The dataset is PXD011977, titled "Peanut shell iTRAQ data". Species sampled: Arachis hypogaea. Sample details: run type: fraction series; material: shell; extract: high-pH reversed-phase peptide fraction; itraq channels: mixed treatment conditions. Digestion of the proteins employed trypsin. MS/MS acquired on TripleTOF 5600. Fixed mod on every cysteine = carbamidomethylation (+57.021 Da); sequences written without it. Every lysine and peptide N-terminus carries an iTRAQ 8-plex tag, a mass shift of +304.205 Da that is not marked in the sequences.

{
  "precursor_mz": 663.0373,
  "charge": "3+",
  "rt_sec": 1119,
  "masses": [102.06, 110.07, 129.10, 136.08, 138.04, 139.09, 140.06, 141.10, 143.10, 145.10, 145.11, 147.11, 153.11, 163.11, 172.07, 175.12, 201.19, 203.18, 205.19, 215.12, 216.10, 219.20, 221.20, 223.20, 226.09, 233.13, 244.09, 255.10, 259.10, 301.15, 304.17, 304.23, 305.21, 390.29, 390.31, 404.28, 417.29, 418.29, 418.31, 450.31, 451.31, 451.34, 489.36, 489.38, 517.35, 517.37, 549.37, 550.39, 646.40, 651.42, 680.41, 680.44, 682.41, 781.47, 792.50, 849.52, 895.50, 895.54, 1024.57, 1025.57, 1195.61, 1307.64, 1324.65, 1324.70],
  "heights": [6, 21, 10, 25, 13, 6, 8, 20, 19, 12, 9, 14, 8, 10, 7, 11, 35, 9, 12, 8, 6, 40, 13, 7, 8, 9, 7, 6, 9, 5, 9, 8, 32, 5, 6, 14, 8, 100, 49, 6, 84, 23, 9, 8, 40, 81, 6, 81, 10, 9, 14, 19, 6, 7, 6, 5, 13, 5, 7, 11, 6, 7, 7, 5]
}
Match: LVYTNENGEIVK
Conf.: tentative, 50%
Next best: LVYTNENGELVK, tentative, 50%
Measured neutral mass: 1986.090 Da
Fragment matches for the leading candidate: {"451.31": "y(1)", "550.39": "y(2)", "792.50": "y(4)", "849.52": "y(5)", "418.29": "b(1)", "517.37": "b(2)", "680.44": "b(3)", "781.47": "b(4)", "895.50": "b(5)", "1024.57": "b(6)", "1195.61": "b(8)", "1324.65": "b(9)", "1307.64": "b(9)-NH3", "390.29": "a(1)", "489.36": "a(2)", "244.09": "internal NE"}